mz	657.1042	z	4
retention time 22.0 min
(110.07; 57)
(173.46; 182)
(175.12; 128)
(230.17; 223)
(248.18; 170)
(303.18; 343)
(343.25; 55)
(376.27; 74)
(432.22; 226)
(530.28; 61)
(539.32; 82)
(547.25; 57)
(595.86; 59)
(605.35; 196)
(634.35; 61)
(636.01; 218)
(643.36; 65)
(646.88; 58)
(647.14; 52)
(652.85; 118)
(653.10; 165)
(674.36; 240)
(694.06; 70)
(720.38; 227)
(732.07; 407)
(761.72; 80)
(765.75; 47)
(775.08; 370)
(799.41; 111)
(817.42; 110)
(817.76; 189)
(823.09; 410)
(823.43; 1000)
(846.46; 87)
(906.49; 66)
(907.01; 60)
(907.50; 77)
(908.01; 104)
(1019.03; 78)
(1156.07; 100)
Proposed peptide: (+229.16)-LFDDK(+229.16)LQNC(+57.02)K(+229.16)EDEQR (high)
Modified residues: a TMT 6/10/11-plex tag on the N-terminus, a TMT 6/10/11-plex tag on K5, carbamidomethylation on C9 and a TMT 6/10/11-plex tag on K10
Formula: C104[13C]12H188N27[15N]3O36S
Monoisotopic mass: 2624.3837 Da
Precursor error: +1.5 ppm
Intensity explained: 52%
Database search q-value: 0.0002
From protein: Oxysterol-binding protein-related protein 9 (OSBPL9, Q96SU4)
Species: Homo sapiens
Residues whose order the peaks leave open: F2-D3, Q7-E11
What each peak is:
732.07 b12^3
775.08 b13^3
303.18 y2
674.36 y12^3
720.38 b4
432.22 y3
230.17 tag ion
636.01 y11^3
605.35 b3
817.76 b14^3
653.10 p-NH3^4 M+1
175.12 y1
652.85 p-NH3^4
539.32 b5^2
761.72 y14^3
595.86 b6^2
547.25 y4
343.25 b1

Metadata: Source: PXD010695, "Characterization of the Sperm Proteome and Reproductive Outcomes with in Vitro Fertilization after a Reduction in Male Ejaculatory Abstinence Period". The sample originates from Homo sapiens. Sample details: material: sperm from semen; clinical group: normal. Enzymatic digestion was performed using trypsin. How were the spectra acquired? On Orbitrap Fusion, using HCD.